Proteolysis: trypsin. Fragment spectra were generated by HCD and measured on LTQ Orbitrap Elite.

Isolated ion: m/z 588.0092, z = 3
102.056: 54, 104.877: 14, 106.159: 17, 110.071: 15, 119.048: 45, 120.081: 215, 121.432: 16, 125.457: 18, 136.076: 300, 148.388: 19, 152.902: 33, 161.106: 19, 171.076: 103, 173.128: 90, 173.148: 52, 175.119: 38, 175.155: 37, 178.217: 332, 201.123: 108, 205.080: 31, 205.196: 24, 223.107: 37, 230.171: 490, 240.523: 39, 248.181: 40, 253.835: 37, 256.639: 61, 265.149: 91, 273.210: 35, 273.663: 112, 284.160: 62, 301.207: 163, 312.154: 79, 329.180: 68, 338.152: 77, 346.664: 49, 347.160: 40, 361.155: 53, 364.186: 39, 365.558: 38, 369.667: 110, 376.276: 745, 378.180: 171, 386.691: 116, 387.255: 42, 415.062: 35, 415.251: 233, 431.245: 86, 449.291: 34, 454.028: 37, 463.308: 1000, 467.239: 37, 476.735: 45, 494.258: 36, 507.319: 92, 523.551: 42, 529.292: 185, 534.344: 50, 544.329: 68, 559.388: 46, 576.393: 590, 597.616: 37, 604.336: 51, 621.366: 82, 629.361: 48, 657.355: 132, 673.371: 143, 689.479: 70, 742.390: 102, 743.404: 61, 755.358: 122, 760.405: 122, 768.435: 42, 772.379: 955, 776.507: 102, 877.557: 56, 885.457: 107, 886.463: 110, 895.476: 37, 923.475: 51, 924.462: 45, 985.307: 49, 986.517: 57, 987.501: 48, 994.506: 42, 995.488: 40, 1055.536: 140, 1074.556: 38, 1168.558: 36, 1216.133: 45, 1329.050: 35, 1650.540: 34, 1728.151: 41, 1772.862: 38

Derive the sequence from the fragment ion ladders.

Precursor record: m/z 588.0092 | charge 3+ | neutral mass 1761.006 Da.

Stepping through the y ions from the C-terminus, beginning from water plus a proton (19.018):
y1 376.276: +357.258 = K(+229.16)
y2 463.308: +87.032 = S
y3 576.393: +113.085 = L/I
y4 689.479: +113.086 = L/I
y5 776.507: +87.028 = S
y6 877.557: +101.050 = T
From the last y ion to the intact peptide (MH+): 884.46 = a gap that this step does not resolve

b ions, from the N-terminus, starting at a proton (1.007):
b1 301.207: +300.200 = A with the terminal +229.16
b2 415.251: +114.044 = N
b3 529.292: +114.041 = N
b4 657.355: +128.063 = Q
b5 772.379: +115.024 = D
b6 885.457: +113.078 = L/I
b7 986.517: +101.060 = T

The peptide that matches is (+229.16)-ANNQDLTSLLSK(+229.16), with a calculated mass of 1761.004 Da. The mass differences alone cannot distinguish L from I.

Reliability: very strong, 99%
Ions assigned: internal-SL-CO = 173.13; internal-SL = 201.12; intact tag = 230.17; a1 = 273.21; b1 = 301.21; y1 = 376.28; a2 = 387.26; b2 = 415.25; y2 = 463.31; b3 = 529.29; y8-H2O++ = 544.33; y3 = 576.39; a4 = 629.36; b4 = 657.36; y4 = 689.48; b5-NH3 = 755.36; b5 = 772.38; y5 = 776.51; y6 = 877.56; b6 = 885.46; b6 13C = 886.46; b7 = 986.52; b8-H2O = 1055.54